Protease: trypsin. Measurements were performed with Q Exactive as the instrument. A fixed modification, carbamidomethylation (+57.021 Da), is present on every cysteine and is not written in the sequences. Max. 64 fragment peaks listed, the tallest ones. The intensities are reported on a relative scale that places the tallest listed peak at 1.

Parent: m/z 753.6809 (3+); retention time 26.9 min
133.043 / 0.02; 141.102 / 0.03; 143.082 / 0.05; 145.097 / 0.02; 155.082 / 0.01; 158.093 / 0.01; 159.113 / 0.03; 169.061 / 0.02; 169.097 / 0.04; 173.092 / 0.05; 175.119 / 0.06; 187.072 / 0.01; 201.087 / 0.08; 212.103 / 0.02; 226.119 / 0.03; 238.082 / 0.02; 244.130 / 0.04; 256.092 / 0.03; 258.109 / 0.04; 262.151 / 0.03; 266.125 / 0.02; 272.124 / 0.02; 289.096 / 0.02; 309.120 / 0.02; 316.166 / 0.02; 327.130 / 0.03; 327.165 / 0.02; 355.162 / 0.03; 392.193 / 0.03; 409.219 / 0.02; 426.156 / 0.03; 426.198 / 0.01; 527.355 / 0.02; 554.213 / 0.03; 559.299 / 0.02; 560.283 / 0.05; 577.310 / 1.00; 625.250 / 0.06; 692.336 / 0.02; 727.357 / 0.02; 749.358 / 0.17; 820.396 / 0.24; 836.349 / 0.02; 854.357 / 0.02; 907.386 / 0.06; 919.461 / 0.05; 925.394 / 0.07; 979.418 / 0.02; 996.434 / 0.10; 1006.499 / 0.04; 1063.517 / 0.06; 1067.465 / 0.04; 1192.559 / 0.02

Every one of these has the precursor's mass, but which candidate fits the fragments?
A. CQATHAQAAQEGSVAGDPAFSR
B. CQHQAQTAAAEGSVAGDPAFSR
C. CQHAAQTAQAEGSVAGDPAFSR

Result: B, CQHQAQTAAAEGSVAGDPAFSR. b and y ions that find a matching peak: 13 for A, 19 for B and 15 for C.

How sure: high
Annotated peaks:
ion	m/z
y(5)	577.310
y(8)	820.396
y(7)	749.358
b(9)	996.434
AE internal	201.087
b(8)	925.394
b(8)-18	907.386
y(1)	175.119
y(11)	1063.517
b(5)	625.250
AA internal	143.082
y(9)	919.461
TA internal	173.092
y(5)-17	560.283
y(10)	1006.499
PA internal	169.097
AEG internal	258.109
TAA internal	244.130
b(10)	1067.465
PA-28 internal	141.102
b(4)	554.213
TAA-18 internal	226.119
y(2)	262.151
y(3)-17	392.193
b(3)	426.156
QH internal	266.125
EG-18 internal	169.061
y(5)-18	559.299
b(7)	854.357
y(6)	692.336
PAF internal	316.166
a(1)	133.043
y(12)	1192.559
b(7)-18	836.349
AAE internal	272.124
y(3)	409.219
TA-28 internal	145.097
b(2)	289.096
EG internal	187.072
TA-18 internal	155.082
y(1)-17	158.093